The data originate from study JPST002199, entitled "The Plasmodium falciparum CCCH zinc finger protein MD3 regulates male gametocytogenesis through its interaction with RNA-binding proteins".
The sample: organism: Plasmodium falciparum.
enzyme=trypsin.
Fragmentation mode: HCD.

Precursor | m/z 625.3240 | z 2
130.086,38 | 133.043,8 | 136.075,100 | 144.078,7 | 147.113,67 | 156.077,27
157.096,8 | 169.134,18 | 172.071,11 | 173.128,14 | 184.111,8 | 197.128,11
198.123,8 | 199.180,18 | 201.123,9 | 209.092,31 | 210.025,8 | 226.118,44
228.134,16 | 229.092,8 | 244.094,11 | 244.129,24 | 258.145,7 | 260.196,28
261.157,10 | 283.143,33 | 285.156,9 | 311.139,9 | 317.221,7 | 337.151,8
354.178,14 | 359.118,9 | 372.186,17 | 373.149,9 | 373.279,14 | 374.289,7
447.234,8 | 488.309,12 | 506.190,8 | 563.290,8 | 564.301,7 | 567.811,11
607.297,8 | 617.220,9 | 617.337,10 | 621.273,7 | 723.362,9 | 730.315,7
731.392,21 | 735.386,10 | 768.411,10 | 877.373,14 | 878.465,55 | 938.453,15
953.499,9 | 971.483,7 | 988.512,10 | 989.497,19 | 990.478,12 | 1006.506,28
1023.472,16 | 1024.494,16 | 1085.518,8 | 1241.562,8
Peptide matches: {"DKQFNEDILK": "99%"}
PTMs: none | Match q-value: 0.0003 | Neutral mass: 1248.633 Da
Fragment assignments: y1 (147.113) | y7 (878.465) | b2-H2O (226.118) | y1-NH3 (130.086) | y8 (1006.506) | y2 (260.196) | b2 (244.129) | y6 (731.392) | y8-NH3 (989.497) | b3 (372.186) | y3 (373.279) | b7 (877.373) | b3-H2O (354.178) | y4 (488.309) | NE internal (244.094) | y9++ (567.811) | y8-H2O (988.512) | NED internal (359.118) | FNED internal (506.190) | b9-H2O (1085.518)